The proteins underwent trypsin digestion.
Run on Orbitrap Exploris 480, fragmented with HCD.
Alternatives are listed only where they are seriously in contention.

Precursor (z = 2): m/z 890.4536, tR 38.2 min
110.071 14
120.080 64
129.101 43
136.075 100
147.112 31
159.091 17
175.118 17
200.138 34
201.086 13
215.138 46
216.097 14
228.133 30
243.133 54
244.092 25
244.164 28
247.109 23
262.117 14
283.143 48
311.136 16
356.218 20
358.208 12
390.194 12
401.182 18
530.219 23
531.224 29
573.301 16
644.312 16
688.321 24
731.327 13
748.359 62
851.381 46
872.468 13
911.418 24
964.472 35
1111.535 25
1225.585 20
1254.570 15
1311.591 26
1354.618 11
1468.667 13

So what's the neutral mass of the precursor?
1778.893 Da, which is the difference m/z − 1.00728 multiplied by 2.

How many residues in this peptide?
It contains 15 residues.

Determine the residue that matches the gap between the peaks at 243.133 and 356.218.
Subtraction gives 113.085, which matches the residue mass of leucine or isoleucine (L/I) (113.084).

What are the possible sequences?
EILLGTNQYPNFNEK 99%

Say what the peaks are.
136.075: Imm-Y, 120.080: Imm-F, 748.359: y6+, 243.133: b2+, 215.138: a2+, 129.101: y1-H2O+, 147.112: y1+, 1311.591: y11+, 244.092: internal NE, 911.418: y7+, 356.218: b3+, 1254.570: y10+, 262.117: internal NF, 216.097: internal TN, 731.327: y6-NH3+, 390.194: y3+

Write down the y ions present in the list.
y1, y3, y6, y7, y10 and y11.

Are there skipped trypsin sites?
No.